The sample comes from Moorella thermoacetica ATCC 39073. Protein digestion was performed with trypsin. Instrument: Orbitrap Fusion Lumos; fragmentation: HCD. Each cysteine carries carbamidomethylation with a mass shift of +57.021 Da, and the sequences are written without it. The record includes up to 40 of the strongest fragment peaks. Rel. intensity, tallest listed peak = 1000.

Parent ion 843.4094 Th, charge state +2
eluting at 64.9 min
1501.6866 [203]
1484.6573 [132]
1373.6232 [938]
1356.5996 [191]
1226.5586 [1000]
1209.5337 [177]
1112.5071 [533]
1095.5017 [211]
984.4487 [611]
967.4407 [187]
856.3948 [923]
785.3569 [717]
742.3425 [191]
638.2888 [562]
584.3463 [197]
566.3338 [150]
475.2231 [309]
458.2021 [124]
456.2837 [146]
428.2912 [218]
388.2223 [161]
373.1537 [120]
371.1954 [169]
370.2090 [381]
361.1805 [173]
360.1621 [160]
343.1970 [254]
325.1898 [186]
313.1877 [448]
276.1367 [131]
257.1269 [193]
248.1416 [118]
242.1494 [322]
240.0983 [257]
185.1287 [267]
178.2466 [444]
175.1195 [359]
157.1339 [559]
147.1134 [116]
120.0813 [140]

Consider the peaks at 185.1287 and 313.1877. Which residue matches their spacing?
Difference 128.0590, in line with glutamine (Q) (residue mass 128.0586).

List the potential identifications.
AIQFNQQAFYNGER, confident

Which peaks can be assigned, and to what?
120.08 [F immonium], 157.13 [a(2)], 175.12 [y(1)], 185.13 [b(2)], 242.15 [internal-IQ], 248.14 [internal-QF-CO], 257.13 [internal-QQ], 276.14 [internal-QF], 313.19 [b(3)], 361.18 [y(3)], 458.20 [y(4)-NH3], 475.22 [y(4)], 638.29 [y(5)], 742.34 [y(12)-H2O++], 785.36 [y(6)], 856.39 [y(7)], 967.44 [y(8)-NH3], 984.45 [y(8)], 1095.50 [y(9)-NH3], 1112.51 [y(9)], 1209.53 [y(10)-NH3], 1226.56 [y(10)], 1356.60 [y(11)-NH3], 1373.62 [y(11)], 1484.66 [y(12)-NH3], 1501.69 [y(12)]

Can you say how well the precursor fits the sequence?
Taking 843.4052 as the calculated m/z, the error equals +5.0 ppm.

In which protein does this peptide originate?
Ig-like, group 2 (Moth_1459, Q2RIH0), residues 47 to 60.